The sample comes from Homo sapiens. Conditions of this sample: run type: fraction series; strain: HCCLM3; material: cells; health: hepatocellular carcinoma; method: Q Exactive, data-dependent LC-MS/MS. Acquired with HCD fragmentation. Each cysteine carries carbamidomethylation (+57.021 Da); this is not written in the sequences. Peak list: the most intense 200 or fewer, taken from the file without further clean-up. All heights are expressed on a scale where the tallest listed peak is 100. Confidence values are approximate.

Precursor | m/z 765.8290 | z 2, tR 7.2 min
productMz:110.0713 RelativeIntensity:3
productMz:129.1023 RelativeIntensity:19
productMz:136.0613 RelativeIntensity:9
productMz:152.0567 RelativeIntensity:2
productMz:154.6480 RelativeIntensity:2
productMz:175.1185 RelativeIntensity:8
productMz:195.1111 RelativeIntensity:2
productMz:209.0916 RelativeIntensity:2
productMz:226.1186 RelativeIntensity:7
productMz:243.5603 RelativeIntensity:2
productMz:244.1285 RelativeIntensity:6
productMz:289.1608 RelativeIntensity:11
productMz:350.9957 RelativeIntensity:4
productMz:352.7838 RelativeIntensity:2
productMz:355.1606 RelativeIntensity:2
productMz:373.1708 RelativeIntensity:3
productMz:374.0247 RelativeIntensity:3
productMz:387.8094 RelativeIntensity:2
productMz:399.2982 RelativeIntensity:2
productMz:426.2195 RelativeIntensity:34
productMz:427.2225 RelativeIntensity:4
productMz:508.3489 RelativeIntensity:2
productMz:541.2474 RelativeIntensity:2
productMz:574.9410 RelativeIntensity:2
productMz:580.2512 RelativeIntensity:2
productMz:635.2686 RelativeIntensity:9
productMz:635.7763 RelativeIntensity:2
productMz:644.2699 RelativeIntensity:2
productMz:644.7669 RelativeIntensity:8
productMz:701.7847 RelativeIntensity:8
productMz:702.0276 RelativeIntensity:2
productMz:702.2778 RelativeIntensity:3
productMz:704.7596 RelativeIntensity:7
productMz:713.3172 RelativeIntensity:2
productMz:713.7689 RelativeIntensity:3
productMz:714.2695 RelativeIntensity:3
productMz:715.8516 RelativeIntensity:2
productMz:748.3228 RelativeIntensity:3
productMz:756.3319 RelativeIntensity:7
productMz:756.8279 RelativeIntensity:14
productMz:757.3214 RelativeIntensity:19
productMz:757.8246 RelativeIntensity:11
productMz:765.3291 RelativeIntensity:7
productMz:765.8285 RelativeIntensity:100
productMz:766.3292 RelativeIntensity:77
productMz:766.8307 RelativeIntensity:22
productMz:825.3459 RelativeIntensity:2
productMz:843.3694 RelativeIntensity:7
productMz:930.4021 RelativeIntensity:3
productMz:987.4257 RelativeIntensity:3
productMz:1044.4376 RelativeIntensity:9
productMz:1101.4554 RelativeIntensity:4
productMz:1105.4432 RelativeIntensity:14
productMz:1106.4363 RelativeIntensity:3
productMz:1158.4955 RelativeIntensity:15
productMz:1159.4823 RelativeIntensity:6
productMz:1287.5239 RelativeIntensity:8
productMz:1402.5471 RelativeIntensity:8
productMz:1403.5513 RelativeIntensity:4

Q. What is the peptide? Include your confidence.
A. KDEGGGGSSSQDHGGR 99%

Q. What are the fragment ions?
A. 175.1185 [y1], 289.1608 [y3], 426.2195 [y4], 541.2474 [y5], 756.3319 [y7], 843.3694 [y8], 930.4021 [y9], 987.4257 [y10], 1044.4376 [y11], 1101.4554 [y12], 1158.4955 [y13], 1287.5239 [y14], 644.2699 [y14^2+], 1402.5471 [y15], 701.7847 [y15^2+], 244.1285 [b2], 373.1708 [b3], 1105.4432 [b12], 825.3459 [y8-H2O], 635.2686 [y14-H2O^2+], 226.1186 [b2-H2O], 355.1606 [b3-H2O], 756.8279 [precursor-H2O^2+], 757.3214 [precursor-NH3^2+], 765.8285 [precursor^2+], 110.0713 [imm(H)], 427.2225 [y4 isotope], 635.7763 [y14-H2O^2+ isotope], 757.8246 [precursor-NH3^2+ isotope], 766.3292 [precursor^2+ isotope], 766.8307 [precursor^2+ 2nd isotope], 1403.5513 [y15 isotope]